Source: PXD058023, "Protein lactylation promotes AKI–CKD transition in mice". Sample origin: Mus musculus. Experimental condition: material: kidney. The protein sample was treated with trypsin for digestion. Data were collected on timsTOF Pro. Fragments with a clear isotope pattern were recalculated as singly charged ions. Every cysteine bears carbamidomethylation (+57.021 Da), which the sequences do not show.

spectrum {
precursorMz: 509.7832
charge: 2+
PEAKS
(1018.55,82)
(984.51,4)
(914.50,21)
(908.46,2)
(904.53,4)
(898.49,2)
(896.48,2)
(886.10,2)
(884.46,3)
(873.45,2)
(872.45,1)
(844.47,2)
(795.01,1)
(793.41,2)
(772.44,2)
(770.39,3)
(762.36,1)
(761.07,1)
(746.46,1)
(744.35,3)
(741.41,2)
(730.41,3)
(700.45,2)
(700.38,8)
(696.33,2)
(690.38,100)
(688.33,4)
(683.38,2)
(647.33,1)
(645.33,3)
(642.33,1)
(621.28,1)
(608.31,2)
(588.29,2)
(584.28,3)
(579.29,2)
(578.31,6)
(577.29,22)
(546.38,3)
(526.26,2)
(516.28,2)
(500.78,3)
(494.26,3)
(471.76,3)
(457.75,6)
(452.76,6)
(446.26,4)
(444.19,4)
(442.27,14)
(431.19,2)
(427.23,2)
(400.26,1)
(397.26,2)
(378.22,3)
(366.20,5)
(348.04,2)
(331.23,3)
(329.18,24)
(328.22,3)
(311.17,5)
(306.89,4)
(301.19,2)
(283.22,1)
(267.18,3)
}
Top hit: NK[+86.0368]LMDALK
ID confidence: high
Error: -1.0 ppm
Share of listed intensity explained: 65%
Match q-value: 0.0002
Measured neutral mass: 1017.552 Da
Identified fragments:
690.38  y6
1018.55  precursor
329.18  b2
577.29  y5
442.27  b3
452.76  y7^2
311.17  b2-H2O
446.26  y4
688.33  b5
904.53  y7
500.78  precursor-H2O^2
301.19  a2
431.19  LMDA internal
872.45  b7